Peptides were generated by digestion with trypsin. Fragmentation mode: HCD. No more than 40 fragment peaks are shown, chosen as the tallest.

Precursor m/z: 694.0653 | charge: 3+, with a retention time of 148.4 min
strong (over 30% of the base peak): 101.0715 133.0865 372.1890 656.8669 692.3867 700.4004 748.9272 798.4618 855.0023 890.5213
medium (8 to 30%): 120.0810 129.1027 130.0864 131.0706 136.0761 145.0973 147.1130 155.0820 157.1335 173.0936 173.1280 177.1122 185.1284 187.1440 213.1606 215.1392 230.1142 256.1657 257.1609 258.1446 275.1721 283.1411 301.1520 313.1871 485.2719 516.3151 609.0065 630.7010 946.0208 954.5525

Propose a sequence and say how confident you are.
ATQALVLAPTRELAQ(deam)QIQK [fairly high, 90%] / ATQALVLAPTRELAQQ(deam)IQK [very low, 5%]
These differ only in where the modification sits.

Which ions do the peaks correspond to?
101.0715 [imm(Q)] | 129.1027 [y(1)-H2O] | 130.0864 [y(1)-NH3] | 145.0973 [a(2)] | 147.1130 [y(1)] | 155.0820 [b(2)-H2O] | 157.1335 [int AL-CO] | 173.0936 [b(2)] | 185.1284 [int AL] | 213.1606 [int LV] | 230.1142 [int TQ] | 257.1609 [y(2)-H2O] | 258.1446 [y(2)-NH3] | 275.1721 [y(2)] | 283.1411 [b(3)-H2O] | 301.1520 [b(3)] | 313.1871 [int QAL] | 372.1890 [b(4)] | 485.2719 [b(5)] | 516.3151 [y(4)] | 656.8669 [y(11)++] | 692.3867 [y(12)++] | 748.9272 [y(13)++] | 798.4618 [y(14)++] | 855.0023 [y(15)++] | 890.5213 [y(16)++] | 954.5525 [y(17)++]